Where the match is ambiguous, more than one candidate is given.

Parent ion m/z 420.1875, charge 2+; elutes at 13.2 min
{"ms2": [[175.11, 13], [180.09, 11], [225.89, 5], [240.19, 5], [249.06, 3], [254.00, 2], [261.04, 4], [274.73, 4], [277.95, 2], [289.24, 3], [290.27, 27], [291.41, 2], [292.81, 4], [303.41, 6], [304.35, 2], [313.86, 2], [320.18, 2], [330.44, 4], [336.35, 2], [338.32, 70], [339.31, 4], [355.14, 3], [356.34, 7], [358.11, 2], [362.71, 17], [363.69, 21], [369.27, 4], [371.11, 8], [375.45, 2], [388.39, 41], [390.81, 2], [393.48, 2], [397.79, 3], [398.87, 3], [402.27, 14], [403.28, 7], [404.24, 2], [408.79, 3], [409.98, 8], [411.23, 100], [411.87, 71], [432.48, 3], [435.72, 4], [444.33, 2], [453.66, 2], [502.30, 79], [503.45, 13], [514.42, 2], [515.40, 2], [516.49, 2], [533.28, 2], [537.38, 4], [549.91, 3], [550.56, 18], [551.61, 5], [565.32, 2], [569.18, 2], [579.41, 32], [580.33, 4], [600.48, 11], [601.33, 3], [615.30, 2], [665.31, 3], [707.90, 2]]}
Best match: SSNM[+15.9949]TQR
Certainty: 0.95
Alternatives: -
Modifications: oxidation on M4; Elemental formula: C30H54N12O14S; Mass error: +0.2 ppm; Matched intensity: 18%; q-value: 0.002; Organism: Homo sapiens; Neutral mass: 838.360 Da; Order not fixed by the main ion series: S1-N3, M4-T5, Q6-R7
Identified fragments: y2 at 303.41, b3 at 289.24, b5 at 537.38, b2 or y1 at 175.11, p-H2O^2+ at 411.23

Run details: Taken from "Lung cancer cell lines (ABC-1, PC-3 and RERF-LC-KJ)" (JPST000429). Biological source: Homo sapiens. Conditions of this sample: strain: PC-3; material: cells; health: lung adenocarcinoma. enzyme=trypsin. Acquisition: CID on LTQ Orbitrap. Fragment tolerance: 0.5 m/z.